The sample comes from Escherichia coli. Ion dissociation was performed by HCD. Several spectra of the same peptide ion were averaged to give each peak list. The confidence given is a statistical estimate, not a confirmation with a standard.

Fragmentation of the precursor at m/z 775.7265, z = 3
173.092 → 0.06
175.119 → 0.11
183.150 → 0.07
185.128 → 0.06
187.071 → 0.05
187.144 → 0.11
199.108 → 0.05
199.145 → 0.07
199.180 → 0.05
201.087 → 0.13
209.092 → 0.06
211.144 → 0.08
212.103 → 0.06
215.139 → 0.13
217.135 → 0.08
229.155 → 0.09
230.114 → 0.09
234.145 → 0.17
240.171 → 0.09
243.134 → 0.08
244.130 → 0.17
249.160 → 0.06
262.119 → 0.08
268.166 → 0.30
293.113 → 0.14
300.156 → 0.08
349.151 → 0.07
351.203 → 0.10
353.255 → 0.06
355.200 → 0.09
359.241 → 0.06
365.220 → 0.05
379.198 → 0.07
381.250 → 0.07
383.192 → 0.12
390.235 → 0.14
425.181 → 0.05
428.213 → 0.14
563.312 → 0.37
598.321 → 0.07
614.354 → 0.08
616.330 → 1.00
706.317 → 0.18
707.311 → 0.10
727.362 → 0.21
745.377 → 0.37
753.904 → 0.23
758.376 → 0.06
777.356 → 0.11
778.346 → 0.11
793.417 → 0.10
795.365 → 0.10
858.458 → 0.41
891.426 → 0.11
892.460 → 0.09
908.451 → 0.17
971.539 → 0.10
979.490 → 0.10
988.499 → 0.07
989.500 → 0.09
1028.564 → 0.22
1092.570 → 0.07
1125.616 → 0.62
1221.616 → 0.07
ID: EAVFNYALYEPGLLEPEGVSK [almost certain, 99%]
Modified residues: none
Molecular formula: C108H161N23O34
Monoisotopic mass: 2324.1576 Da
Explained intensity: 70%
Fragment annotation:
616.330 → y6
1125.616 → y11
858.458 → y8
745.377 → y7
563.312 → y11(2+)
268.166 → int PGL
1028.564 → y10
727.362 → y7-H2O
706.317 → b6-H2O
908.451 → b8
234.145 → y2
244.130 → int GVS
390.235 → y4
293.113 → int YE
215.139 → int LE-CO
201.087 → b2
383.192 → int PEGV
778.346 → b7-NH3
777.356 → b7-H2O
891.426 → b8-NH3
971.539 → y9
795.365 → b7
707.311 → b6-NH3
262.119 → int FN
243.134 → int LE
300.156 → b3
349.151 → int NYA
381.250 → int PGLL
598.321 → y6-H2O
173.092 → a2
185.128 → int AL
187.071 → int EG
425.181 → int FNY